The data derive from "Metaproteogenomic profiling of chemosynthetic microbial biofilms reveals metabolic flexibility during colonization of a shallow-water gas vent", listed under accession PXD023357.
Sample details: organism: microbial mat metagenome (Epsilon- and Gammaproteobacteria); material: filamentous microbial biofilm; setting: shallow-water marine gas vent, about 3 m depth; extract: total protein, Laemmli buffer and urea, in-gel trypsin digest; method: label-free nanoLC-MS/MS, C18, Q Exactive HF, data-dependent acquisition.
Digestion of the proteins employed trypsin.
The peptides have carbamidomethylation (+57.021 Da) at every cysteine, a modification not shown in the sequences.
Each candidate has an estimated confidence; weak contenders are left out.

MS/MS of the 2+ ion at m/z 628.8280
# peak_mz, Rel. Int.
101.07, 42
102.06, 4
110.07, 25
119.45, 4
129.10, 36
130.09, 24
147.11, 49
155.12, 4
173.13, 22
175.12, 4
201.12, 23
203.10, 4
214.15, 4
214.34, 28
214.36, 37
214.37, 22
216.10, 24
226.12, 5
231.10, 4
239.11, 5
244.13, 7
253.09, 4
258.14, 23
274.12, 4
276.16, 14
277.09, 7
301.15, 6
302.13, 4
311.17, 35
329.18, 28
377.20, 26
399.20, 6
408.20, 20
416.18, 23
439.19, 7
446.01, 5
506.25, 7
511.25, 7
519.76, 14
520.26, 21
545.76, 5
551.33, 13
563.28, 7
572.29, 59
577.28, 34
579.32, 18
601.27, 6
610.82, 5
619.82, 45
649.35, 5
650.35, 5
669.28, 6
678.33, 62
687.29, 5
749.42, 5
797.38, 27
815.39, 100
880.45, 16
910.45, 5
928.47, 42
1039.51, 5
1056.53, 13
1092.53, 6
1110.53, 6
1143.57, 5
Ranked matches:
  LSQLHTAETEK [very strong, 99%]
Modified residues: none
Molecular formula: C53H89N15O20
Calculated mass: 1255.6408 Da
Error: +0.5 ppm
Explained intensity: 81%
Peak identities:
- imm. Q, 101.07
- imm. E, 102.06
- imm. H, 110.07
- y1-H2O, 129.10
- y1-NH3, 130.09
- y1, 147.11
- a2, 173.13
- b2, 201.12
- int ET-CO, 203.10
- int SQ, 216.10
- int ET, 231.10
- int HT, 239.11
- y2-H2O, 258.14
- y2, 276.16
- int TAE, 302.13
- b3-H2O, 311.17
- b3, 329.18
- y3, 377.20
- y7-H2O^2+, 399.20
- y7^2+, 408.20
- int HTAE, 439.19
- y4, 506.25
- y9-H2O^2+, 519.76
- y9-NH3^2+, 520.26
- a5, 551.33
- y10-H2O^2+, 563.28
- y10^2+, 572.29
- y5, 577.28
- b5, 579.32
- prec-H2O^2+, 619.82
- y6, 678.33
- y7-H2O, 797.38
- y7, 815.39
- b8, 880.45
- y8, 928.47
- y9-NH3, 1039.51
- y9, 1056.53
- b10-H2O, 1092.53
- b10, 1110.53
- y10, 1143.57